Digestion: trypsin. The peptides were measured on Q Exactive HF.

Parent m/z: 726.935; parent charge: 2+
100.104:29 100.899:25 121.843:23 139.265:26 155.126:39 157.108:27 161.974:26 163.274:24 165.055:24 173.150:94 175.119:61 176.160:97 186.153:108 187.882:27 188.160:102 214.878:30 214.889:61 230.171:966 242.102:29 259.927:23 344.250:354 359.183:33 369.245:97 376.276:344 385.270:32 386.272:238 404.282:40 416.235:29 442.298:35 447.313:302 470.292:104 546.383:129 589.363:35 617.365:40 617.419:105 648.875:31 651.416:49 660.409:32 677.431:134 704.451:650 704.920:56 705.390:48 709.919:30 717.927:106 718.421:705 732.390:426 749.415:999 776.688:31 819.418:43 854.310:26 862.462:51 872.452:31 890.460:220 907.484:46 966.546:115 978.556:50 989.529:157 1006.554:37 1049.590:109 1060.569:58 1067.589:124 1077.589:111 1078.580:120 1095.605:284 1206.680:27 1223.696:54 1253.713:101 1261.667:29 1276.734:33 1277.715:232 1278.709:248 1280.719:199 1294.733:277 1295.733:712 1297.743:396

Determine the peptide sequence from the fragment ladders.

The uncharged mass of the precursor at m/z 726.935 (2+) is 1451.855 Da.

The y series goes from the C-terminus, and its starting value is water plus a proton (19.018):
y1 376.276: +357.258 = K(+229.16)
y2 447.313: +71.037 = A
y3 546.383: +99.070 = V
y4 617.419: +71.036 = A
y5 704.451: +87.032 = S
y7 966.546: +262.095 = a gap that could be D + F, or M + M
y8 1067.589: +101.043 = T
Final y -> MH+: 385.27 = R with the terminal +229.16

b fragments, read from the N-terminus, starting with one proton (1.007):
b1 386.272: +385.265 = R with the terminal +229.16
b ion 749.415: +363.143 = unidentified residues
b ion 907.484: +158.069 = a gap that could be A + S, or G + T
b ion 1006.554: +99.070 = V
b ion 1077.589: +71.035 = A
MH+ - H2O - last b ion: 357.26 = K(+229.16)

Reading, N- to C-terminus: (tmt)-RT[262.095]SAVAK(tmt) (unresolved stretches are given as masses).

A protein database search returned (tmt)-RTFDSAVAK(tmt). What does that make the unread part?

The gap of 262.095 is FD, calculated 262.095.
Total: 1451.850 Da calculated, 1451.855 Da from the precursor.

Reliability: 0.99
Matched peaks: {"230.171": "whole tag", "376.276": "y1", "386.272": "b1", "447.313": "y2", "470.292": "b2-NH3", "546.383": "y3", "617.365": "b3-NH3", "617.419": "y4", "704.451": "y5", "717.927": "precursor-H2O(2+)", "718.421": "precursor-NH3(2+)", "732.390": "b4-NH3", "749.415": "b4", "819.418": "b5-NH3", "890.460": "b6-NH3", "907.484": "b6", "966.546": "y7", "978.556": "a7", "989.529": "b7-NH3", "1006.554": "b7", "1049.590": "y8-H2O", "1060.569": "b8-NH3", "1067.589": "y8", "1077.589": "b8"}